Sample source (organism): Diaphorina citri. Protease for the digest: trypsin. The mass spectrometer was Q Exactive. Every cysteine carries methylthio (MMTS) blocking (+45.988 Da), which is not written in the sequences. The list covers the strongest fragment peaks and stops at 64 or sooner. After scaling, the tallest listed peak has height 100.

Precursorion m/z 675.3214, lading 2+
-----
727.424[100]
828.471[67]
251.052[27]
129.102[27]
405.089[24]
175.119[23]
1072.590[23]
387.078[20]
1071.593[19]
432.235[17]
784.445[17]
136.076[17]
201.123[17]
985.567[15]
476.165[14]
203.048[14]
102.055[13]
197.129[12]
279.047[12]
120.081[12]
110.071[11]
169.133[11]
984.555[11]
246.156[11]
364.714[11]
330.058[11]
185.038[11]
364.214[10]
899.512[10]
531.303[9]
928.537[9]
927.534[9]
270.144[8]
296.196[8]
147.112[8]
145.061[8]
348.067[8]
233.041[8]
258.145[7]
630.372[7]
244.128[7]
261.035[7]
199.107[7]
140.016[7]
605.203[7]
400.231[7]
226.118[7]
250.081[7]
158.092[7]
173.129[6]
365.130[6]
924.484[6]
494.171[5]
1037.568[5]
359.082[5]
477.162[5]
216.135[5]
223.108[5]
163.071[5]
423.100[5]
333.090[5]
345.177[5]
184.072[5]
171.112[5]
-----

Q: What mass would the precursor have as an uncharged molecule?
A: Neutral mass = 2 × (m/z − 1.00728) = 1348.628 Da.

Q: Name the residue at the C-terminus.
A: Arginine (R).

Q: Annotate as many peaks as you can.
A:
102.055,a1
145.061,SG internal
158.092,y1-17
169.133,PV-28 internal
171.112,TP-28 internal
173.129,VT-28 internal
175.119,y1
197.129,PV internal
199.107,TP internal
201.123,VT internal
226.118,SGV-18 internal
244.128,SGV internal
246.156,y2
251.052,a2
258.145,GVT internal
261.035,b2-18
279.047,b2
296.196,PVV internal
345.177,SGVT internal
348.067,b3-18
364.214,y6^2
405.089,b4-18
423.100,b4
432.235,y3
531.303,y4
605.203,b6-18
630.372,y5
727.424,y6
828.471,y7
927.534,y8
928.537,y8 iso1
984.555,y9
1071.593,y10
1072.590,y10 iso1

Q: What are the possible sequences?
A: {"ECSGVTPVVWAR": "99%"}

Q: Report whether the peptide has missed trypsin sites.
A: None present.

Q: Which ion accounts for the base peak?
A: The peak at m/z 727.424 is the ion y6, which here means the last 6 residues (PVVWAR), charge 1+.